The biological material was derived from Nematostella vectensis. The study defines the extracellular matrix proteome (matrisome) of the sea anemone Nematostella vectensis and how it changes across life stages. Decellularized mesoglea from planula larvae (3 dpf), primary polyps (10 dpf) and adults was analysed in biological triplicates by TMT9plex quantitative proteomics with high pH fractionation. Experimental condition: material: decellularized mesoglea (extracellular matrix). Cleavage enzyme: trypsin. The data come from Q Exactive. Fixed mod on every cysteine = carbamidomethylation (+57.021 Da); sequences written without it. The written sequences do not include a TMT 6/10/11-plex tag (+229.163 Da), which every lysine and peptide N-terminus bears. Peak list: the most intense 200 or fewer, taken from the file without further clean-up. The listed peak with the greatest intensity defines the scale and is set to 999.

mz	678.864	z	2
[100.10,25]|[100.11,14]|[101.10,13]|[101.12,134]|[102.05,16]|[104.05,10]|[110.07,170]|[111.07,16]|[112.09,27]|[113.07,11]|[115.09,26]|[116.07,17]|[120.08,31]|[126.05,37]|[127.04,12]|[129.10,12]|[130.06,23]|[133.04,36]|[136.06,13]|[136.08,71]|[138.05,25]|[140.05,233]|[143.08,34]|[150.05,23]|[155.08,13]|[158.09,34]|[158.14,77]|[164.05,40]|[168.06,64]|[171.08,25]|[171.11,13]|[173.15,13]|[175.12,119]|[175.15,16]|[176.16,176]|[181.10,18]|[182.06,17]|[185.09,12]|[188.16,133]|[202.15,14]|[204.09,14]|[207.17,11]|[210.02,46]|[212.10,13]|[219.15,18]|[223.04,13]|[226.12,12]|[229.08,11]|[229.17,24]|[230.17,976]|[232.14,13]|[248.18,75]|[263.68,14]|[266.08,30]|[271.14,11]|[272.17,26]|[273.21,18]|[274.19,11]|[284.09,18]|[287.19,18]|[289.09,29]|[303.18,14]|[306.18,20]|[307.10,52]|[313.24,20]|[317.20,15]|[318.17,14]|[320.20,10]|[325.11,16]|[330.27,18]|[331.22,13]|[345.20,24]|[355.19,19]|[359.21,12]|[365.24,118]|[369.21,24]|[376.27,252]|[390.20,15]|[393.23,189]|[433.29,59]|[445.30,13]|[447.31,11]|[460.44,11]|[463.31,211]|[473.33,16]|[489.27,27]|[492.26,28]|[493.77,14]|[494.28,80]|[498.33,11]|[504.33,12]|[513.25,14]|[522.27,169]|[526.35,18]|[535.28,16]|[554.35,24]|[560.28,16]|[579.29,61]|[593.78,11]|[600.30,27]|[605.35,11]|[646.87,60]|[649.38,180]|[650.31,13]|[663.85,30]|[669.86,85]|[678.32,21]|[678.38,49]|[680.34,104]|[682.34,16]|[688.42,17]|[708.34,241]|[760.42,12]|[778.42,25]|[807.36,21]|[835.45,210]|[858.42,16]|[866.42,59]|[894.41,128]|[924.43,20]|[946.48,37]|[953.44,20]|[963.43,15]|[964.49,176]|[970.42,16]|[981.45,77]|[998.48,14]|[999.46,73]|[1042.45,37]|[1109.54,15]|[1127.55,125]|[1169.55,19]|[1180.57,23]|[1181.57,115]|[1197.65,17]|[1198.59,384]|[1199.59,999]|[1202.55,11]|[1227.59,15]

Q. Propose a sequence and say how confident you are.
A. YEGEWSK
Est. probability: 99%
Runners-up: none close

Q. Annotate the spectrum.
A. immonium E 102.05, immonium Y 136.08, tag ion 230.17, a1+ 365.24, y1+ 376.27, b1+ 393.23, y2-H2O+ 445.30, y2+ 463.31, a2+ 494.28, b2+ 522.27, b3+ 579.29, y3+ 649.38, parent-H2O++ 669.86, a4+ 680.34, b4+ 708.34, y4-H2O+ 760.42, y4+ 778.42, y5+ 835.45, a5+ 866.42, b5+ 894.41, y6-H2O+ 946.48, b6-H2O+ 963.43, y6+ 964.49, b6+ 981.45

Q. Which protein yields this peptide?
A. MORN repeat-containing protein 1 (NEMVEDRAFT_v1g127305, A7SQC6), residues 14 to 20.

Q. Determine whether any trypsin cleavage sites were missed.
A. None were missed.